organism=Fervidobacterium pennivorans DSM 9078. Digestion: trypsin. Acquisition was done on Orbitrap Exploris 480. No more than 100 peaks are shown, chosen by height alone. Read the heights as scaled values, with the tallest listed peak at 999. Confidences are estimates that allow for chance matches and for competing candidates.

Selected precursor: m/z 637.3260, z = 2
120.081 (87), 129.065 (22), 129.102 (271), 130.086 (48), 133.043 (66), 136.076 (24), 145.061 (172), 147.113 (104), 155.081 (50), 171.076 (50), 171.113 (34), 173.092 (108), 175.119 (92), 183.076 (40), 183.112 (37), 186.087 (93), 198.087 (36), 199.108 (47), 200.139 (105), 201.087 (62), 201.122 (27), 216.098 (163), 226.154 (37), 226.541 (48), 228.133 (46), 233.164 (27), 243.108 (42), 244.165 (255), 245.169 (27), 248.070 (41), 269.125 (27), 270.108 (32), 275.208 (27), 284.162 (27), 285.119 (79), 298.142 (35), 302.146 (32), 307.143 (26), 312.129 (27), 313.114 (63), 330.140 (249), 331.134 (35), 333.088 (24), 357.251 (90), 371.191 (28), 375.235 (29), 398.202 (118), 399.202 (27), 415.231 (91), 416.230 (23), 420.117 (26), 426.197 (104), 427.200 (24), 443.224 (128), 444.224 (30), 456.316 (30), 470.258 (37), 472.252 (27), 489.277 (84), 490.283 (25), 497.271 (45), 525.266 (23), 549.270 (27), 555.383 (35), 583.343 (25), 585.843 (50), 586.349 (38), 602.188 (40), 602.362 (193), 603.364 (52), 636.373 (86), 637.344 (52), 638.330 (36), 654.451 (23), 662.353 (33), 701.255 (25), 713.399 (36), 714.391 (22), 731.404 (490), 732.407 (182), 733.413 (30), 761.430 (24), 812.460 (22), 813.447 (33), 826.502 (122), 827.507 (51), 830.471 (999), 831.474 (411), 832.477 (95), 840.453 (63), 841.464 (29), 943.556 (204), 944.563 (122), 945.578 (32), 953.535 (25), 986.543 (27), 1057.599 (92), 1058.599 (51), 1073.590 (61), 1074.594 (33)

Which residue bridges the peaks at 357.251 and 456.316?
Here the gap is 99.065, a match for valine (V) with its residue mass of 99.068.

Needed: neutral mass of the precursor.
The calculation (m/z − 1.00728) × 2 returns 1272.637 Da.

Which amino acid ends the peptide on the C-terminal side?
K = lysine.

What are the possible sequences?
EASC(+57.02)GDVVVLPK, secure

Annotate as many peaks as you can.
y1-H2O = 129.102, y1-NH3 = 130.086, Imm-C(cam) = 133.043, y1 = 147.113, a2 = 173.092, b2-H2O = 183.076, b2 = 201.087, y2-H2O = 226.154, y2 = 244.165, y2 iso1 = 245.169, b3-H2O = 270.108, y3 = 357.251, y4 = 456.316, y5 = 555.383, b6-H2O = 602.188, y6 = 654.451, b7-H2O = 701.255, y8 = 826.502, y8 iso1 = 827.507, y9 = 986.543

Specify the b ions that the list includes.
b2.

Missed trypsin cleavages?
None.

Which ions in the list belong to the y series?
y1, y2, y3, y4, y5, y6, y8 and y9.

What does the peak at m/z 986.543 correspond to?
It is y9 at m/z 986.543: the last 9 residues (CGDVVVLPK), charge 1+.